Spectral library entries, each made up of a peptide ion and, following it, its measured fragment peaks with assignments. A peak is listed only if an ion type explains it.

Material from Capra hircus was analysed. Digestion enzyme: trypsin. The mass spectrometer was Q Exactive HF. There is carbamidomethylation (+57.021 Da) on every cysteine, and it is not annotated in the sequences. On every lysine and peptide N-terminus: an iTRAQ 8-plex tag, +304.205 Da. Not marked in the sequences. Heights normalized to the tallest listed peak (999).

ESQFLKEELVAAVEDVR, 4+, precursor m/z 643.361
102.055 175 imm(E)
143.119 83 int VA-CO
158.092 101 y1-NH3
171.112 98 int VA
175.119 237 y1
259.093 126 int EE
274.188 999 y2
305.211 199 whole tag
389.217 75 y3
434.250 383 b1
518.256 184 y4
521.284 145 b2
562.348 74 int KE
617.327 141 y5
631.341 115 b3-H2O
649.343 467 b3
671.403 262 b6++
675.432 82 int LKE
688.363 377 y6
735.919 119 b7++
759.401 498 y7
796.411 383 b4
800.436 398 b8++
804.471 118 int LKEE
857.485 76 precursor+++
858.469 173 y8
909.500 114 b5
Est. probability: 0.99

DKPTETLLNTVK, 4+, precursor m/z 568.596
102.055 94 imm(E)
198.088 96 int NT-H2O
216.098 90 int NT
305.208 168 whole tag
420.235 408 b1
426.770 832 b2++
451.314 999 y1
516.816 90 b4-H2O++
525.819 148 b4++
550.382 228 y2
590.341 534 b5++
631.859 666 b6-H2O++
640.865 609 b6++
651.429 80 y3
688.402 152 b7-H2O++
697.407 340 b7++
765.475 83 y4
810.960 74 b9++
Est. probability: 0.99

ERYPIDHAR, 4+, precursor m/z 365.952
102.055 74 imm(E)
110.071 793 imm(H)
112.087 86 imm(R-NH3)
136.075 227 imm(Y)
158.093 65 y1-NH3
175.119 375 y1
192.111 118 y3++
209.103 61 int HA
229.129 59 y2-NH3
246.156 326 y2
253.093 119 int DH
295.680 999 b2++
377.212 294 b3++
383.215 243 y3
425.738 98 b4++
434.252 90 b1
498.241 123 y4
539.796 66 b6++
Est. probability: 0.99

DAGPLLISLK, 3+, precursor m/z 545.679
173.128 131 int IS-CO
201.124 42 int IS
305.209 49 whole tag
420.236 233 b1
451.314 449 y1
463.279 25 a2
491.273 135 b2
530.283 45 b3-H2O
548.294 999 b3
564.399 149 y2
645.348 121 b4
651.431 301 y3
730.437 339 a5
758.431 775 b5
764.514 77 y4
843.520 96 a6
871.515 225 b6
1053.619 29 b8-H2O
Est. probability: 0.99

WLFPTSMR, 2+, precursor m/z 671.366
158.093 244 y1-NH3
159.091 246 imm(W)
175.119 999 y1
305.210 369 whole tag
376.165 213 y3-NH3
463.292 222 a1
491.287 530 b1
574.268 553 y5-NH3
591.290 633 y5
604.373 304 b2
721.337 220 y6-NH3
738.362 671 y6
751.442 218 b3
851.446 791 y7
Est. probability: 0.95

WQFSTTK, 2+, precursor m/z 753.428
305.211 658 whole tag
451.311 999 y1
463.294 602 a1
491.292 988 b1
552.362 461 y2
619.346 917 b2
653.407 287 y3
740.429 267 y4
766.416 451 b3
887.511 416 y5
1015.589 249 y6
Est. probability: 0.99